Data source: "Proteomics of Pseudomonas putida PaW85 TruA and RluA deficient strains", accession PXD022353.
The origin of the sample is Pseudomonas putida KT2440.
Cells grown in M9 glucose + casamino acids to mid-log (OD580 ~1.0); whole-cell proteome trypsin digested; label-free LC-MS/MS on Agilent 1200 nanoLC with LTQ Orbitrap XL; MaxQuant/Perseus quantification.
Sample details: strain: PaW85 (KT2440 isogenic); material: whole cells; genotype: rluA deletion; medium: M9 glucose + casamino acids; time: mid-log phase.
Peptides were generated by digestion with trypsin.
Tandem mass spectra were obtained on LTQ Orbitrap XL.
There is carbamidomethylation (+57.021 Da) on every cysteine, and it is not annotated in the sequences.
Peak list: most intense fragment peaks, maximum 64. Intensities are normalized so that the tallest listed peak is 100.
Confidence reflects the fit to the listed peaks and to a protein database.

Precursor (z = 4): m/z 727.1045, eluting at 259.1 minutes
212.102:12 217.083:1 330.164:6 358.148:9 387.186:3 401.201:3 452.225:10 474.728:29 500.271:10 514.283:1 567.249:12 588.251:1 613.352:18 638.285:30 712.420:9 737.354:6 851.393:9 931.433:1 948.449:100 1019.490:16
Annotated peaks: 452.225 [y3]; 567.249 [y4]; 638.285 [y5]; 737.354 [y6]; 851.393 [y7]; 948.449 [y8]; 474.728 [y8²⁺]; 1019.490 [y9]; 387.186 [b4]; 500.271 [b5]; 613.352 [b6]; 712.420 [b7]; 931.433 [y8-NH3]; 212.102 [int(PN)]; 217.083 [int(TD)]; 330.164 [int(TDL)]; 358.148 [int(GNW)]
Proposed peptide: AVTDLLVTDLEEMVGNWAPNVADNYR (90%)
Mods: none
Elemental formula: C127H197N33O43S
Species: Pseudomonas putida
Measured neutral mass: 2904.389 Da